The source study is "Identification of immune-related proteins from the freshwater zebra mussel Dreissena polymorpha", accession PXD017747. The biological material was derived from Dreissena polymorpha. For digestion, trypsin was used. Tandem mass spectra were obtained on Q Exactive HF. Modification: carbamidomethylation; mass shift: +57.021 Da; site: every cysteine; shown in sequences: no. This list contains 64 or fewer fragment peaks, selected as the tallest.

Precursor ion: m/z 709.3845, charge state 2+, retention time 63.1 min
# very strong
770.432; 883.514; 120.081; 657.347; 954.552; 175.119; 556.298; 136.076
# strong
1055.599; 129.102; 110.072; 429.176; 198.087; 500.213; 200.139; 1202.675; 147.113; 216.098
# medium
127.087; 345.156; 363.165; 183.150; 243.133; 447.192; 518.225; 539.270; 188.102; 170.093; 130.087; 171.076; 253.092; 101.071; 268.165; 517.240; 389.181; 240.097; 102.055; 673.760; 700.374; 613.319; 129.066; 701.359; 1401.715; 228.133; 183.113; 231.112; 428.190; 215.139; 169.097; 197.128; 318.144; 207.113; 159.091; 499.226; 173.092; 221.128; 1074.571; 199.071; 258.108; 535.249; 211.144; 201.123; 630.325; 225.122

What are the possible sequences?
QSFTAIITPFHR (99%)

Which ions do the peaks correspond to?
770.43 y6, 883.51 y7, 120.08 imm(F), 657.35 y5, 954.55 y8, 175.12 y1, 556.30 y4, 1055.60 y9, 110.07 imm(H), 198.09 b2-18, 1202.68 y10, 216.10 b2, 345.16 b3-18, 363.17 b3, 447.19 b4-17, 518.23 b5-17, 539.27 y4-17, 188.10 a2, 101.07 a1, 517.24 b5-18, 700.37 parent-18(2+), 613.32 b11-18(2+), 215.14 int. IT, 197.13 int. IT-18, 173.09 int. TA, 199.07 b2-17, 535.25 b5, 630.33 b6-18

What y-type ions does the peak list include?
y1, y4, y5, y6, y7, y8, y9 and y10.

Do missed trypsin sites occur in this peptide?
None were missed.